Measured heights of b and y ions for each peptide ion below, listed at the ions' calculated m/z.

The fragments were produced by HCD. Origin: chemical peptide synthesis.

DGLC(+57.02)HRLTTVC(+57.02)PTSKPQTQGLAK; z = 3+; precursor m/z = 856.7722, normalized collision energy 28
147.113 | 176 <y1>
218.150 | 147 <y2>
286.140 | 59 <b3>
331.234 | 29 <y3>
388.255 | 88 <y4>
421.740 | 59 <y8^2+>
477.235 | 88 <b8^2+>
485.788 | 88 <y9^2+>
527.759 | 206 <b9^2+>
529.304 | 59 <y10^2+>
577.293 | 206 <b10^2+>
617.362 | 59 <y6>
628.354 | 323 <y12^2+>
657.308 | 588 <b11^2+>
708.369 | 294 <y13^2+>
739.330 | 59 <b6>
756.358 | 147 <b13^2+>
757.903 | 59 <y14^2+>
799.874 | 88 <b14^2+>
808.427 | 88 <y15^2+>
842.473 | 999 <y8>
863.922 | 353 <b15^2+>
912.448 | 29 <b16^2+>
953.462 | 59 <b8>
970.568 | 88 <y9>
1057.600 | 147 <y10>
1119.541 | 29 <b20^2+>
1142.089 | 59 <y20^2+>
1153.578 | 235 <b10>
1158.648 | 59 <y11>
1176.083 | 118 <b21^2+>
1211.602 | 59 <b22^2+>
1255.700 | 264 <y12>
1313.609 | 88 <b11>

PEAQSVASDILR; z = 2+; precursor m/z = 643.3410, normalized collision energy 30
175.119 | 150 <y1>
227.103 | 999 <b2>
288.203 | 40 <y2>
298.140 | 559 <b3>
401.287 | 210 <y3>
426.198 | 340 <b4>
494.775 | 10 <y9^2+>
513.230 | 100 <b5>
516.314 | 60 <y4>
603.346 | 240 <y5>
612.299 | 50 <b6>
674.383 | 749 <y6>
683.336 | 30 <b7>
773.452 | 360 <y7>
860.484 | 809 <y8>
885.395 | 30 <b9>
988.542 | 320 <y9>
1059.579 | 769 <y10>
1188.622 | 220 <y11>

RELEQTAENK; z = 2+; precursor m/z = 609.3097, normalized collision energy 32
147.113 | 260 <y1>
261.156 | 609 <y2>
328.672 | 120 <b5^2+>
379.196 | 160 <b6^2+>
390.198 | 140 <y3>
528.278 | 150 <b4>
656.336 | 310 <b5>
757.384 | 300 <b6>
828.421 | 509 <b7>
957.464 | 999 <b8>
1071.506 | 260 <b9>

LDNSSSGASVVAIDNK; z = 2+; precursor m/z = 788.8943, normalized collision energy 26
147.113 | 60 <y1>
229.118 | 210 <b2>
261.156 | 360 <y2>
343.161 | 240 <b3>
376.183 | 949 <y3>
430.193 | 270 <b4>
489.267 | 410 <y4>
517.225 | 70 <b5>
560.304 | 999 <y5>
604.257 | 50 <b6>
659.372 | 579 <y6>
661.279 | 20 <b7>
674.839 | 100 <y14^2+>
732.316 | 110 <b8>
758.441 | 210 <y7>
819.348 | 50 <b9>
845.473 | 689 <y8>
916.510 | 300 <y9>
918.416 | 60 <b10>
973.531 | 809 <y10>
1017.485 | 150 <b11>
1060.563 | 929 <y11>
1088.522 | 110 <b12>
1147.595 | 709 <y12>
1201.606 | 80 <b13>
1234.627 | 290 <y13>
1316.633 | 20 <b14>
1348.670 | 80 <y14>
1463.697 | 20 <y15>

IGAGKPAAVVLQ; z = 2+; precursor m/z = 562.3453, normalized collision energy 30
147.076 | 999 <y1>
171.113 | 50 <b2>
242.150 | 30 <b3>
260.160 | 649 <y2>
299.171 | 20 <b4>
359.229 | 40 <y3>
383.235 | 120 <b9^2+>
427.266 | 110 <b5>
432.769 | 90 <b10^2+>
524.319 | 20 <b6>
595.356 | 50 <b7>
666.393 | 130 <b8>
765.462 | 549 <b9>
864.530 | 709 <b10>
882.541 | 20 <y9>
953.578 | 10 <y10>
977.614 | 220 <b11>
1010.599 | 40 <y11>

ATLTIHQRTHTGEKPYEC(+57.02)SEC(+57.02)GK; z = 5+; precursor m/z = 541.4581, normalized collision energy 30
147.113 | 297 <y1>
173.092 | 609 <b2>
204.134 | 219 <y2>
364.165 | 312 <y3>
493.208 | 125 <y4>
565.218 | 219 <y9^2+>
646.953 | 94 <y16^3+>
689.639 | 468 <y17^3+>
722.298 | 156 <y12^2+>
735.325 | 999 <y18^3+>
740.270 | 375 <y6>
772.821 | 172 <y13^2+>
773.020 | 609 <y19^3+>
806.702 | 718 <y20^3+>
841.351 | 125 <y14^2+>
869.313 | 219 <y7>
1129.429 | 156 <y9>

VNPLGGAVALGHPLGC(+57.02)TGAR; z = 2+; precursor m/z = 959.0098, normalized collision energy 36
175.119 | 110 <y1>
214.119 | 450 <b2>
303.178 | 30 <y3>
311.171 | 100 <b3>
424.255 | 40 <b4>
609.336 | 50 <b7>
621.277 | 140 <y6>
654.846 | 30 <y13^2+>
718.875 | 30 <y15^2+>
734.361 | 40 <y7>
747.386 | 130 <y16^2+>
831.414 | 999 <y8>
852.454 | 250 <y18^2+>
968.473 | 230 <y9>
1025.495 | 729 <y10>
1138.579 | 400 <y11>
1209.616 | 609 <y12>
1308.684 | 170 <y13>
1379.721 | 50 <y14>
1436.743 | 150 <y15>
1493.764 | 440 <y16>

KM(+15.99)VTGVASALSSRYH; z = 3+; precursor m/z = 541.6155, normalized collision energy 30
156.077 | 220 <y1>
276.138 | 30 <b2>
281.640 | 10 <y4^2+>
316.675 | 30 <b6^2+>
319.140 | 30 <y2>
325.156 | 100 <y5^2+>
352.194 | 60 <b7^2+>
375.206 | 30 <b3>
381.698 | 240 <y6^2+>
395.710 | 110 <b8^2+>
417.217 | 120 <y7^2+>
431.229 | 30 <b9^2+>
460.733 | 160 <y8^2+>
475.241 | 40 <y3>
476.254 | 40 <b4>
487.771 | 10 <b10^2+>
496.251 | 80 <y9^2+>
531.287 | 30 <b11^2+>
533.275 | 140 <b5>
545.786 | 10 <y10^2+>
562.273 | 250 <y4>
574.296 | 30 <y11^2+>
574.803 | 20 <b12^2+>
624.820 | 80 <y12^2+>
632.344 | 280 <b6>
649.305 | 999 <y5>
652.853 | 60 <b13^2+>
674.354 | 90 <y13^2+>
703.381 | 210 <b7>
734.385 | 110 <b14^2+>
747.872 | 80 <y14^2+>
762.389 | 450 <y6>
790.413 | 120 <b8>
833.426 | 180 <y7>
861.450 | 250 <b9>
920.458 | 160 <y8>
974.534 | 10 <b10>
991.496 | 70 <y9>

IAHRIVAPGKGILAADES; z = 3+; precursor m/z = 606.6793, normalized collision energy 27
106.050 | 250 <y1>
185.128 | 80 <b2>
235.092 | 110 <y2>
239.648 | 20 <b4^2+>
296.190 | 50 <b5^2+>
322.187 | 30 <b3>
345.724 | 150 <b6^2+>
350.119 | 60 <y3>
381.243 | 300 <b7^2+>
421.157 | 30 <y4>
429.769 | 20 <b8^2+>
478.288 | 40 <b4>
492.194 | 20 <y5>
522.327 | 30 <b10^2+>
550.838 | 80 <b11^2+>
591.373 | 70 <b5>
605.278 | 20 <y6>
663.922 | 130 <b13^2+>
690.441 | 280 <b6>
699.441 | 190 <b14^2+>
734.959 | 210 <b15^2+>
761.478 | 609 <b7>
792.473 | 999 <b16^2+>
817.455 | 120 <y16^2+>
852.973 | 20 <y17^2+>
856.994 | 240 <b17^2+>
858.531 | 10 <b8>
903.478 | 20 <y9>
915.552 | 20 <b9>
1043.647 | 20 <b10>
1057.552 | 50 <y11>
1128.589 | 20 <y12>

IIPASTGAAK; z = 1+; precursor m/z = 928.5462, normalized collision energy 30
227.175 | 30 <b2>
289.187 | 30 <y3>
346.208 | 90 <y4>
447.256 | 80 <y5>
534.288 | 120 <y6>
702.378 | 999 <y8>
711.404 | 50 <b8>
782.441 | 50 <b9>
815.462 | 40 <y9>